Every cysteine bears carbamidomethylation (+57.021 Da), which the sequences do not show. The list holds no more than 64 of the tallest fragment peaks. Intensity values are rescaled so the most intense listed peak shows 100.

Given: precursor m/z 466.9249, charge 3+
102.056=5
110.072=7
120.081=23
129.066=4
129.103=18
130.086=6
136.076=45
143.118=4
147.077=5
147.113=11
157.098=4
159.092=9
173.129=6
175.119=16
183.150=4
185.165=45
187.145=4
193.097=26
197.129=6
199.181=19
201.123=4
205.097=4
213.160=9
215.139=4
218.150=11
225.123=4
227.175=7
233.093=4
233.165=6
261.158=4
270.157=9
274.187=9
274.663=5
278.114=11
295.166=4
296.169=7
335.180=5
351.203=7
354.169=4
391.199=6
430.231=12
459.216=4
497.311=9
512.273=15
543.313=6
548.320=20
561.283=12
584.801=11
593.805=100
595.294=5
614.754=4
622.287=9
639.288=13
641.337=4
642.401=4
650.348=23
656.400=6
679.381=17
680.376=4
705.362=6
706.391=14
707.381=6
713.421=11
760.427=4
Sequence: VIYTRW(diox)PYLR
Confidence in the match: strong
Mods: dioxidation on W6 | Molecular formula: C67H99N17O16 | Intensity explained: 44% | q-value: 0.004 | Species: Saccharomyces cerevisiae | Neutral mass: 1397.753 Da | Order not fixed by the main ion series: T4-W6, P7-L9
What each peak is: y1 at 175.119, y4 at 548.320, y4++ at 274.663, y7++ at 512.273, y8++ at 593.805, y9++ at 650.348, b2 at 213.160, y8-H2O++ at 584.801, y9-H2O++ at 641.337, a2 at 185.165, internal YTRW(diox) at 639.288, Imm-Y at 136.076, Imm-W at 159.092

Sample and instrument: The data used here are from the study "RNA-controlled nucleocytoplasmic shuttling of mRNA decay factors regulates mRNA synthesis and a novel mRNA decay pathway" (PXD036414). This one is from Saccharomyces cerevisiae. Experimental condition: treatment: anti-FLAG pull-down (bait Xrn1-FLAG); extract: SDS-PAGE in-gel tryptic digest. Proteolysis: trypsin. Instrument: Q Exactive (fragmentation by HCD).